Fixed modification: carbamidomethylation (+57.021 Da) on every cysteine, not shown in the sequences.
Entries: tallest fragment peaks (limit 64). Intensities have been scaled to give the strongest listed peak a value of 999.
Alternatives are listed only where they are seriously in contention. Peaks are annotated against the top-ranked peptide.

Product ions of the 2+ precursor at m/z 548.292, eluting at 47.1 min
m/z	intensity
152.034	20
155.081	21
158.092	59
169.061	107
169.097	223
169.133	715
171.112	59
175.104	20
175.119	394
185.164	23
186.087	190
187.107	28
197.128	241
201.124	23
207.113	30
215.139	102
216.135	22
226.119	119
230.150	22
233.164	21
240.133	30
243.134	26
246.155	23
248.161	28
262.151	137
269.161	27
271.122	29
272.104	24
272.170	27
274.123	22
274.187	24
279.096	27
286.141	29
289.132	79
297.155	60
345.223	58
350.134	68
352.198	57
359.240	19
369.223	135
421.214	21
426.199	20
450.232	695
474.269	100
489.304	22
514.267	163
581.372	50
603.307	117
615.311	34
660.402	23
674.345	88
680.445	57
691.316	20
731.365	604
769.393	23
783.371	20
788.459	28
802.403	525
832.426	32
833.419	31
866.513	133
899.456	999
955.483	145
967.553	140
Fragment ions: y_1 +R = 175.119, y_2 +A = 246.155, y_3 +V = 345.223, y_4 +E = 474.269, y_5 +E = 603.307, y_6 +A = 674.345, y_7 +G = 731.365, y_8 +A = 802.403, y_9 +P = 899.456, y_9^2 = 450.232, b_2 +PV = 197.128, y_1-NH3 = 158.092, b_9-H2O = 832.426, a_2 = 169.133, int PA = 169.097, int VA = 171.112, int PAG = 226.119, int PAGA = 297.155, int PAGAE = 426.199
Candidates: {"PVPAGAEEVAR": "high"}
PTMs: none
Molecular formula: C47H78N14O16
Monoisotopic mass: 1094.5720 Da
Matched intensity: 69%
Cleavages seen: 9 of 10
Cleavage: one end was not made by the enzyme

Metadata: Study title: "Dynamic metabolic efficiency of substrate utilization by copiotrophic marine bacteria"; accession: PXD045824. Species listed for the study: Alteromonas macleodii and Ruegeria pomeroyi DSS-3. The proteins were cleaved with trypsin. Data were collected on Orbitrap Fusion.